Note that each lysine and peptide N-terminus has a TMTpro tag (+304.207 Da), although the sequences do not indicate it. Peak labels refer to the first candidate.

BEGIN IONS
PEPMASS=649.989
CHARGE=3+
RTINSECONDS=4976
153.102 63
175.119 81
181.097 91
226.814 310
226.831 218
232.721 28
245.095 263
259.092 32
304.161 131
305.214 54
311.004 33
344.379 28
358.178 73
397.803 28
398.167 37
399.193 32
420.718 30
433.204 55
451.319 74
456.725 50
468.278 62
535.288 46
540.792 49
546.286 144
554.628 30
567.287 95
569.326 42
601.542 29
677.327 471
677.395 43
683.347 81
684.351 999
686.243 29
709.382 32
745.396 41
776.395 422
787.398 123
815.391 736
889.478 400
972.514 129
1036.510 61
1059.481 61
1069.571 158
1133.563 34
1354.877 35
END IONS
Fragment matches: 175.119 y1; 245.095 int PM[Oxidation]; 259.092 int EE; 304.161 y2; 305.214 intact tag; 358.178 int PM[Oxidation]L; 433.204 y3; 468.278 b1; 535.288 y9-CH4SO++; 546.286 y4; 567.287 y9++; 569.326 b2; 677.327 y5; 684.351 b3; 776.395 y6; 787.398 a4; 815.391 b4; 889.478 y7; 972.514 y8-CH4SO; 1036.510 y8; 1059.481 b6; 1069.571 y9-CH4SO; 1133.563 y9
Best hit: YTDMPM[Oxidation]LVMLEER - 0.99
Formula: C78[13C]7H139N17[15N]2O26S3
Theoretical neutral mass: 1946.9476 Da
Explained intensity: 77%
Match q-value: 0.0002
Observed mass: 1946.945 Da
Order not shown by the fragments: none

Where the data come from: Proteins were subjected to digestion with trypsin. Instrument of acquisition: Orbitrap Fusion Lumos.